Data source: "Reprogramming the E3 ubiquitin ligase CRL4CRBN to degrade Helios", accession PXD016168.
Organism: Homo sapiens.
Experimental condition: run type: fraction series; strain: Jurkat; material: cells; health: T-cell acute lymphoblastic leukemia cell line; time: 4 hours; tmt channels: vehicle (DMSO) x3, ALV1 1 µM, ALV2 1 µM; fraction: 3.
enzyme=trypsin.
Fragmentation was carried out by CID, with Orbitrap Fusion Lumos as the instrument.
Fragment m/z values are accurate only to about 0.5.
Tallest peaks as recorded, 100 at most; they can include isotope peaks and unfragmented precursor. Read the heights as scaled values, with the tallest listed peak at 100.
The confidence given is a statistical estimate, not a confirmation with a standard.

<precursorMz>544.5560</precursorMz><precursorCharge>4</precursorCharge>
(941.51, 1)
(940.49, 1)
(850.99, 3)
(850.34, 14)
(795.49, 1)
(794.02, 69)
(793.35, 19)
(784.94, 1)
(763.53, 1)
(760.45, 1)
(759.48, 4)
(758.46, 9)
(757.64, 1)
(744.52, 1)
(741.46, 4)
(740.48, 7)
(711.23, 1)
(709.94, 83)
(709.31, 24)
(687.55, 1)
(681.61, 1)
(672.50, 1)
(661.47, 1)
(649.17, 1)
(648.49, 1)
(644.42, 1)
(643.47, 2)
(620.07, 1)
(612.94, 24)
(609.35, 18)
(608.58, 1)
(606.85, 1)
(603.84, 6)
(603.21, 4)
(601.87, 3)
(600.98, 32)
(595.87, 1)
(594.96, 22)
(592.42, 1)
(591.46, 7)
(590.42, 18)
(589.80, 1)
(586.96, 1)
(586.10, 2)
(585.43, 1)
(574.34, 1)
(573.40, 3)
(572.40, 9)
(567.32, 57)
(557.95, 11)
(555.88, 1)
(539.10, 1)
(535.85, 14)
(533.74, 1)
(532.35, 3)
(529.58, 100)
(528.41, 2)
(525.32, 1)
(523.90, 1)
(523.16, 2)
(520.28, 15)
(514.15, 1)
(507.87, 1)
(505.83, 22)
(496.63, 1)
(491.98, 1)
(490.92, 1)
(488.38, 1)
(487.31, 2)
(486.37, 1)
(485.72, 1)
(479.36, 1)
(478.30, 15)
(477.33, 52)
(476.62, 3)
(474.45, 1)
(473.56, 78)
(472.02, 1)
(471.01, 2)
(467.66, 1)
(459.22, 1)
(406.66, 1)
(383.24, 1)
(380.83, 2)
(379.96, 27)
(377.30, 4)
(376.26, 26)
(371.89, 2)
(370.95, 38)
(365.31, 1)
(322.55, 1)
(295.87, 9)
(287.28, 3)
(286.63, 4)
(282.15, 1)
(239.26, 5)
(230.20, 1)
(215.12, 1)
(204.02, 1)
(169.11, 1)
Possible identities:
#1 [+229.1629]-ELLSMHHQPDPALTK[+229.1629] (confidence 99%)
Modifications: a TMT 6/10/11-plex tag on the N-terminus and a TMT 6/10/11-plex tag on K15; Formula: C91[13C]8H161N23[15N]2O27S; Calculated monoisotopic mass: 2174.1924 Da; Bonds covered: 6 of 14; Taxon: Homo sapiens; Observed mass: 2174.195 Da; Order taken from the database: E1-Q8, P9-D10
Peak assignments:
mz,ion
529.58,b12^3
473.56,b10^3
567.32,b13^3 or b3-H2O
477.33,y2
600.98,b14^3
379.96,y5^2
376.26,y1
709.31,b10^2
505.83,b11^3
793.35,b12^2
609.35,y9-H2O^2
590.42,y3
478.30,y2 M+1
850.34,b13^2
572.40,y3-H2O
758.46,y5
295.87,y3^2
591.46,y3 M+1
740.48,y5-H2O
239.26,y2^2
377.30,y1 M+1
759.48,y5 M+1
603.21,b8^2